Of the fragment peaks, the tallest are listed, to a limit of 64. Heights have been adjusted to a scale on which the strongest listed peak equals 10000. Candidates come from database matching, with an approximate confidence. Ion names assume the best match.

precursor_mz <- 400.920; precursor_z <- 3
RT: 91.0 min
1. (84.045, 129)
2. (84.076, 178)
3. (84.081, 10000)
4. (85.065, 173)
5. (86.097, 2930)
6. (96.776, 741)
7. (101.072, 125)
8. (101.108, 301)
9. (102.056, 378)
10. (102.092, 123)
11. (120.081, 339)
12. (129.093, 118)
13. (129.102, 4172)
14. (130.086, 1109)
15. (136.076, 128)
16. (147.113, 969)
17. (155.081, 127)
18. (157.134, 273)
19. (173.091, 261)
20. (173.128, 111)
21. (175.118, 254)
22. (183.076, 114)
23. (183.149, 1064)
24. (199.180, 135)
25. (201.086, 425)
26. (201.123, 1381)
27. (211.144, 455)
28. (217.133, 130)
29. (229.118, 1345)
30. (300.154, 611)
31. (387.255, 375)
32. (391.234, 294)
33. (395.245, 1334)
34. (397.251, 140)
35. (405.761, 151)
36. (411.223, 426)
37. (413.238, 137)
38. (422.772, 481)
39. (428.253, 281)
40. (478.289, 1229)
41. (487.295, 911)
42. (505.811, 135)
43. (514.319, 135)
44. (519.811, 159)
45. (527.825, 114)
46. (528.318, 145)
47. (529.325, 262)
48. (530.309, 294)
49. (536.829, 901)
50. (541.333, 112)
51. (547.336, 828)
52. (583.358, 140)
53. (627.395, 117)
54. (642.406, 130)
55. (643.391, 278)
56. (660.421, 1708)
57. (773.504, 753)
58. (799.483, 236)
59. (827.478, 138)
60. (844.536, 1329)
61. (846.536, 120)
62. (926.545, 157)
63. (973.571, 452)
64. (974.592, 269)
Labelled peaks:
84.05	immonium E-H2O
84.08	immonium K-NH3
86.10	immonium L/I
101.11	a1
102.06	immonium E
120.08	immonium F
129.10	y1-H2O
130.09	y1-NH3
147.11	y1
173.09	internal EA-CO
183.08	internal EA-H2O
201.09	internal EA
201.12	internal VE-CO
211.14	b2-NH3
229.12	internal VE
300.15	internal VEA
387.26	y6++
391.23	y3
395.25	precursor-NH3+++
397.25	b7-NH3++
405.76	b7++
411.22	b4-NH3
413.24	internal VEAI
422.77	y7++
428.25	b4
478.29	y8-H2O++
487.30	y8++
527.83	b9++
528.32	y9-NH3++
529.33	y4-H2O
530.31	y4-NH3
536.83	y9++
541.33	b5
547.34	y4
643.39	y5-NH3
660.42	y5
773.50	y6
844.54	y7
973.57	y8
Candidate sequences:
- KVEAIIRPFK [near certain]
Modified residues: none
Calculated mass: 1199.7390 Da
Intensity explained: 87%
Cleavages seen: 8 of 9
Order not fixed by the main ion series: P8-F9

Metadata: The digestion used trypsin. Instrument and fragmentation method: Q Exactive, HCD.